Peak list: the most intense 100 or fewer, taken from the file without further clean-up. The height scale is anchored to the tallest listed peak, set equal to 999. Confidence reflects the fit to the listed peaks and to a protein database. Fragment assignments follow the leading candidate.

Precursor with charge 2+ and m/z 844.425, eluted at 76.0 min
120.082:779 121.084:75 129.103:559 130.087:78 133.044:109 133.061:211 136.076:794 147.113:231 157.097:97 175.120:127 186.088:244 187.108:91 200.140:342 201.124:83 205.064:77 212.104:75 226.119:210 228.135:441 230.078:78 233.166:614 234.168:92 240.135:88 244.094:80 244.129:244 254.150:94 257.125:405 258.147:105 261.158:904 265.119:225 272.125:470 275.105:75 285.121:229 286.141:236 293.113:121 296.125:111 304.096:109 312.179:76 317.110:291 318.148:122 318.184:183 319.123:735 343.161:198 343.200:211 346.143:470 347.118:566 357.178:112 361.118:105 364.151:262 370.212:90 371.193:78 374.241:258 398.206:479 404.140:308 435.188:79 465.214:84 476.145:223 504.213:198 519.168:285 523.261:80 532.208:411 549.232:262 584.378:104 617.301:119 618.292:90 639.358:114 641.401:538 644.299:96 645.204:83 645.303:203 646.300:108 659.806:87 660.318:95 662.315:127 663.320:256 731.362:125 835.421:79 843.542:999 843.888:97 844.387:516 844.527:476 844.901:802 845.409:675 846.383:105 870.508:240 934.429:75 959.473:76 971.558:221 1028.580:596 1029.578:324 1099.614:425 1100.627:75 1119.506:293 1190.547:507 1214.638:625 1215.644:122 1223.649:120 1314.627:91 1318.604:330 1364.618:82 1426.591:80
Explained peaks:
147.113 y_1
261.158 y_2
374.241 y_3
584.378 y_5
641.401 y_6
870.508 y_8
971.558 y_9
1028.580 y_10
1099.614 y_11
1214.638 y_12
286.141 b_3
343.161 b_4
129.103 y_1-H2O
130.087 y_1-NH3
244.129 y_2-NH3
258.147 a_3
835.421 precursor-H2O 2+
230.078 int GN[+0.9840]G
244.094 int DAG
304.096 int N[+0.9840]GM
361.118 int GN[+0.9840]GM
1029.578 y_10 13C
1215.644 y_12 13C
Sequence: IGN[+0.9840]GMDAGTTQGPLINK
Match probability: 95%
Intensity explained: 26%
Protein match: Succinate-semialdehyde dehydrogenase (NEMVEDRAFT_v1g162370, A7RT61)
Protein positions: 322-338
Species: Nematostella vectensis
Observed mass: 1686.835 Da
Stretches of unproven order: I1-N3, T10-Q11, P13-L14

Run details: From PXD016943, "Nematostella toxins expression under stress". The sample was sourced from Nematostella vectensis. Recorded for this sample: material: whole polyps (3 females pooled); strain: North Carolina population; treatment: control (20 °C, normal conditions). Enzymatic digestion was performed using trypsin. Peptides were fragmented with HCD and the spectra were recorded on Q Exactive.